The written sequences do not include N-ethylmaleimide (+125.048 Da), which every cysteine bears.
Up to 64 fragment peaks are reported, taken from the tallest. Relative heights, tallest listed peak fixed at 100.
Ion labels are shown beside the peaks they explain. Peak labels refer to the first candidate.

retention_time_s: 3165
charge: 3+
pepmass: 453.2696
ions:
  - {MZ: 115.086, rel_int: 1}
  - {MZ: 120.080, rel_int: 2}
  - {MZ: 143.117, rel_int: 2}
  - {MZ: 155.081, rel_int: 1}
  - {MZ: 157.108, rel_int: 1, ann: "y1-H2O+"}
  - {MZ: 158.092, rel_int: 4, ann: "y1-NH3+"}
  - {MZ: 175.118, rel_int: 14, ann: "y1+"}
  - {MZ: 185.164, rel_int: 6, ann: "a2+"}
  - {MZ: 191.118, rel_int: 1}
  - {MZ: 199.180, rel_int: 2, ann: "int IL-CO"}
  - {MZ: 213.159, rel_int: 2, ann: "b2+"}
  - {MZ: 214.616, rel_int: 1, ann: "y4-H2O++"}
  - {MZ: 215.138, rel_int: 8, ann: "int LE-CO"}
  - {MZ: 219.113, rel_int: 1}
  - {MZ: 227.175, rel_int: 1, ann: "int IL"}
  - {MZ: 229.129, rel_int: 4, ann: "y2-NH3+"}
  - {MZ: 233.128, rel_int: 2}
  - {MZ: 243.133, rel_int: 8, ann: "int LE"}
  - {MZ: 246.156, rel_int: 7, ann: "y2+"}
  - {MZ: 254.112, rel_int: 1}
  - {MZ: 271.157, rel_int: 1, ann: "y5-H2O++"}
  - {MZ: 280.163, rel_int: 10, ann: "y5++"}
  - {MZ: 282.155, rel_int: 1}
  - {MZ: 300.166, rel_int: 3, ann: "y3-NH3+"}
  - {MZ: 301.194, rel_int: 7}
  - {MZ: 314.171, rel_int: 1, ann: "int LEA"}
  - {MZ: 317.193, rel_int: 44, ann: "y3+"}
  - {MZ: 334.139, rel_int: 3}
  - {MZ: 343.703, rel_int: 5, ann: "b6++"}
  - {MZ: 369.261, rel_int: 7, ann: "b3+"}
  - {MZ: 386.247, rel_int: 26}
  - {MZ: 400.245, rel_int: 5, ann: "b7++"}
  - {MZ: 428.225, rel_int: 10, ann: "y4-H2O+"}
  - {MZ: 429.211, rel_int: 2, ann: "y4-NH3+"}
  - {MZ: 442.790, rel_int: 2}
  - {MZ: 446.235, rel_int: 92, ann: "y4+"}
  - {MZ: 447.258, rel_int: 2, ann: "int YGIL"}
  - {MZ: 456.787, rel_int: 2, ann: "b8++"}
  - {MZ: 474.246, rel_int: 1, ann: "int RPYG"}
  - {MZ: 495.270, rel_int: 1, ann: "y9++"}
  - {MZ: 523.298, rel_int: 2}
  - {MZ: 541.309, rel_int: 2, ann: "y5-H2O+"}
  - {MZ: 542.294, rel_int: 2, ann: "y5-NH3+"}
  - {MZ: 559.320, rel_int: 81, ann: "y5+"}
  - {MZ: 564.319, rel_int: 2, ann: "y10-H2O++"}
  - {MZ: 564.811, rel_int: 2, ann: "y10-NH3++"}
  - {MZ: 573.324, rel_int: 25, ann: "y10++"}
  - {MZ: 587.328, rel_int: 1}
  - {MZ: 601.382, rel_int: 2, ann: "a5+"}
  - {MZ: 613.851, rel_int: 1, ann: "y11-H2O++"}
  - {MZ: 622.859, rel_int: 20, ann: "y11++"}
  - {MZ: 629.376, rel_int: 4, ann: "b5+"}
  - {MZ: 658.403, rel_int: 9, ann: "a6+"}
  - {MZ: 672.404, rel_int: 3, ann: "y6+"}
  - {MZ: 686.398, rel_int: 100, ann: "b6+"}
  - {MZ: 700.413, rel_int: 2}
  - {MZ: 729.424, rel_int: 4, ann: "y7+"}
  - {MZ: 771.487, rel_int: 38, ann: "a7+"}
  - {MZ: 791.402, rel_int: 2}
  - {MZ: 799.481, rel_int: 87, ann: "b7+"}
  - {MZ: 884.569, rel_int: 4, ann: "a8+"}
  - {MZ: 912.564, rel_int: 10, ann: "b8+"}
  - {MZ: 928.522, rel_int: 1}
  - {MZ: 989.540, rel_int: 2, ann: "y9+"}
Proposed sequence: LVRPYGILEAAR 99%
Calculated mass: 1356.7878 Da
Mass error: -0.6 ppm
Intensity explained: 92%
Bond coverage: 10 of 11
Neutral mass: 1356.787 Da

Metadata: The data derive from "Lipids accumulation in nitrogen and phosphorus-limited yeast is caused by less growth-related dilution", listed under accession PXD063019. Species in the dataset: Yarrowia lipolytica and Rhodotorula toruloides. Proteolysis was carried out with trypsin. Peptide fragmentation: HCD.